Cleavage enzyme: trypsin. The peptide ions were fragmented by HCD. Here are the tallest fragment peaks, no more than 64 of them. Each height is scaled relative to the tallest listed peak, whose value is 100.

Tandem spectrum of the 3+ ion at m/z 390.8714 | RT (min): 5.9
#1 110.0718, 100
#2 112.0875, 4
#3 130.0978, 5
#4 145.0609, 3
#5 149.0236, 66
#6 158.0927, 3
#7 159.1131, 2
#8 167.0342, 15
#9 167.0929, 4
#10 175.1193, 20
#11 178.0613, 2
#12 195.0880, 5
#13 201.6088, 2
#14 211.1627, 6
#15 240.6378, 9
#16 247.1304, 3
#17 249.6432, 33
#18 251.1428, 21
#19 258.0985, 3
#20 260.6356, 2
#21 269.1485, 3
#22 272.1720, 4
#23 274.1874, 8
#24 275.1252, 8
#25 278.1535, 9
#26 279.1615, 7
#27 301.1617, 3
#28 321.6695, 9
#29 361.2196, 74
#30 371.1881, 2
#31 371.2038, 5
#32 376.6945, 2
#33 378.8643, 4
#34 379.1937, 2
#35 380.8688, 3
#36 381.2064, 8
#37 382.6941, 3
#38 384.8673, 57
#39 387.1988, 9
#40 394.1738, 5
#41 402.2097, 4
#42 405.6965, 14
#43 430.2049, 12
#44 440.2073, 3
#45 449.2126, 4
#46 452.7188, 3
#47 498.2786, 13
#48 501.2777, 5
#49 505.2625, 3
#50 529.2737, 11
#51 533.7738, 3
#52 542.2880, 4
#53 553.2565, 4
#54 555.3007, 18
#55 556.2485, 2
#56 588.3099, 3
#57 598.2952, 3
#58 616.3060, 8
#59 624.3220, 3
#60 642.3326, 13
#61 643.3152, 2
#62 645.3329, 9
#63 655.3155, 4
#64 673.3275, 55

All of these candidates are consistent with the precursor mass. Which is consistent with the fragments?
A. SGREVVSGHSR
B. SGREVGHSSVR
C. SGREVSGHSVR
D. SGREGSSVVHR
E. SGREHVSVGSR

Choice C, SGREVSGHSVR. Counting the matched b and y ions gives 9 for A, 13 for B, 19 for C, 6 for D and 6 for E.

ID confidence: high, 99%
Peak assignments: 175.1193: y1, 274.1874: y2, 361.2196: y3, 498.2786: y4, 249.6432: y4++, 555.3007: y5, 278.1535: y5++, 642.3326: y6, 321.6695: y6++, 371.2038: y7++, 542.2880: y10++, 145.0609: b2, 301.1617: b3, 430.2049: b4, 529.2737: b5, 616.3060: b6, 673.3275: b7, 405.6965: b8++, 449.2126: b9++, 158.0927: y1-NH3, 240.6378: y4-H2O++, 269.1485: y5-H2O++, 624.3220: y6-H2O, 505.2625: y9-NH3++, 533.7738: y10-NH3++, 598.2952: b6-H2O, 655.3155: b7-H2O, 440.2073: b9-H2O++, 402.2097: a4, 501.2777: a5, 588.3099: a6, 645.3329: a7, 384.8673: prec-H2O+++, 167.0929: internal-GH-CO, 195.0880: internal-GH, 110.0718: immonium H, 112.0875: immonium R-NH3